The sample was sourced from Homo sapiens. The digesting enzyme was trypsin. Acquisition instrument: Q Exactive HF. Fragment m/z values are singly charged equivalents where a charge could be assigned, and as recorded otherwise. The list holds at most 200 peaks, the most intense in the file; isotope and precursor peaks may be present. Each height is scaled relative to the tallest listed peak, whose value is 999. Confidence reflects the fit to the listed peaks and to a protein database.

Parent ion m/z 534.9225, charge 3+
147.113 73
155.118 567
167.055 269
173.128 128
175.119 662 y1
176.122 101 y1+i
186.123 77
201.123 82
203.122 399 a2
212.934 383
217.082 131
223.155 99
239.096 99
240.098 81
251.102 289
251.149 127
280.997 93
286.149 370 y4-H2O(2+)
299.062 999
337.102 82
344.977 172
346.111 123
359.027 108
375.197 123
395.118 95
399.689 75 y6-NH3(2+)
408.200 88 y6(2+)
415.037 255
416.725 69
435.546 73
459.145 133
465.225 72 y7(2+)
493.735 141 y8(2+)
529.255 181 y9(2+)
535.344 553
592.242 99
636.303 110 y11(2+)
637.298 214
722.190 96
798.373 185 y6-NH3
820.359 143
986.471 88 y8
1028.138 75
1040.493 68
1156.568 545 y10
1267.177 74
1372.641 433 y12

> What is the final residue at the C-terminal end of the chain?
That is arginine (R).

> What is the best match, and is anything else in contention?
VMTDVAGNPEEERR - 99%

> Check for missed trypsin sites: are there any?
The peptide has 1, after R13.

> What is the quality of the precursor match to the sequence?
With a calculated m/z of 534.9229, the error comes to -0.7 ppm.

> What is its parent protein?
SWI/SNF-related matrix-associated actin-dependent regulator of chromatin subfamily D member 3 (SMARCD3, Q6STE5), residues 433 to 446.